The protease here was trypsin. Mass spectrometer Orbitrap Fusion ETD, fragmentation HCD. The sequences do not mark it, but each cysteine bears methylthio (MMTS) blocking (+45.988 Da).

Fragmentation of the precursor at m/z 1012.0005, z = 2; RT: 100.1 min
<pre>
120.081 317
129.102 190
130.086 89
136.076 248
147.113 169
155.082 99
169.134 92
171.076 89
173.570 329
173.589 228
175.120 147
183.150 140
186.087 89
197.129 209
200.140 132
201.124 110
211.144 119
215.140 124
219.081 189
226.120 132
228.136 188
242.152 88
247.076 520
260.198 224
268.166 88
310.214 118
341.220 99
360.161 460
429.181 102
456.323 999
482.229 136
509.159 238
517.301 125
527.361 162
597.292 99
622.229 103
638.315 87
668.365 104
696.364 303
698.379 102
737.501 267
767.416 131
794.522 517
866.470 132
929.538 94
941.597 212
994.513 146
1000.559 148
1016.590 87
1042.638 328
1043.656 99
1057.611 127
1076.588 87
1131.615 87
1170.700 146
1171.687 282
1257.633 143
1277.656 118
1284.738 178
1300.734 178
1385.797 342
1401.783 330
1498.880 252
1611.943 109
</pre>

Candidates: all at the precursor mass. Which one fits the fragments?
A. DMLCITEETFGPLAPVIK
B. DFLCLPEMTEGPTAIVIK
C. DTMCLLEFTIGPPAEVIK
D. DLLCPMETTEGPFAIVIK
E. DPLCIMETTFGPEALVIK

A: DMLCITEETFGPLAPVIK.

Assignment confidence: high, 99%
Ions assigned:
immonium F 120.081
y1-H2O 129.102
y1-NH3 130.086
y1 147.113
internal-GP 155.082
internal-PV-CO 169.134
internal-PL-CO 183.150
internal-PV 197.129
internal-PL 211.144
internal-IT 215.140
a2 219.081
b2 247.076
y2 260.198
internal-GPL 268.166
internal-PVI 310.214
b3 360.161
y4 456.323
b4 509.159
y5 527.361
b5 622.229
y7 737.501
y8 794.522
y9 941.597
y10 1042.638
y11 1171.687
y12 1300.734
y13 1401.783
Probably mixed in: GQNLLLTNLQTIQGILER (2+), giving y1 175.120, b2 186.087, y9 1057.611, y10 1170.700, y11 1284.738, y12 1385.797, y13 1498.880